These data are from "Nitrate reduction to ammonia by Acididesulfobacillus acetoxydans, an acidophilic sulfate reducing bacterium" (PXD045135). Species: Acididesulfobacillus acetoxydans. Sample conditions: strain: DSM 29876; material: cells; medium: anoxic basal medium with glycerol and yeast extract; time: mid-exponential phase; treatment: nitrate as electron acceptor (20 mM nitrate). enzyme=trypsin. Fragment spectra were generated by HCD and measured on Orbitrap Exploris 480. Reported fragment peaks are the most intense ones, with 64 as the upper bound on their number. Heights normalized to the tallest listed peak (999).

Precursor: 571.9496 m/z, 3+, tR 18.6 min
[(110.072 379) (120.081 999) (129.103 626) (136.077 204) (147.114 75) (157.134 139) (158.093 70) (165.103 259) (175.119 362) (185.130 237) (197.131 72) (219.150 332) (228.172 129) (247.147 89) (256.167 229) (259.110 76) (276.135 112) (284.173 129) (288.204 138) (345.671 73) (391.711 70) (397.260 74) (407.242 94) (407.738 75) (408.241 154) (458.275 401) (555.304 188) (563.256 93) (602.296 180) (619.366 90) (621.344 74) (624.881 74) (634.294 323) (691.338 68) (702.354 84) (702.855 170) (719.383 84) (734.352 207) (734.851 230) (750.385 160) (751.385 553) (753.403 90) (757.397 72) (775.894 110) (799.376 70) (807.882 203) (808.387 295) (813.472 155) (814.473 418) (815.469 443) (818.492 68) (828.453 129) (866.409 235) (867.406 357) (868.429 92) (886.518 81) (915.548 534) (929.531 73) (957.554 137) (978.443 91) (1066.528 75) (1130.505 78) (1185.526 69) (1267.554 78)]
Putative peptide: VFSIHDM(ox)DDQILHK (very high, 99%)
Formula: C75H116N20O24S; Monoisotopic mass: 1712.8192 Da; Mass error: +4.5 ppm; Intensity explained: 37%; Protein match: Polymerase beta nucleotidyltransferase domain-containing protein (DEACI_0636, A0A8S0XV38); Residues: 190-203; Organism: Acididesulfobacillus acetoxydans; Neutral mass: 1712.827 Da
Matched peaks: immonium H (110.07), immonium F (120.08), y1-H2O (129.10), y1 (147.11), a2 (219.15), b2 (247.15), y2 (284.17), y3 (397.26), y10-CH4SO++ (602.30), y10++ (634.29), y12-CH4SO++ (702.35), y12++ (734.35), y12++ isotope (734.85), y13-NH3++ (799.38), y13++ (807.88), y13++ isotope (808.39), y9-CH4SO (1066.53), y9 (1130.51), y10 (1267.55)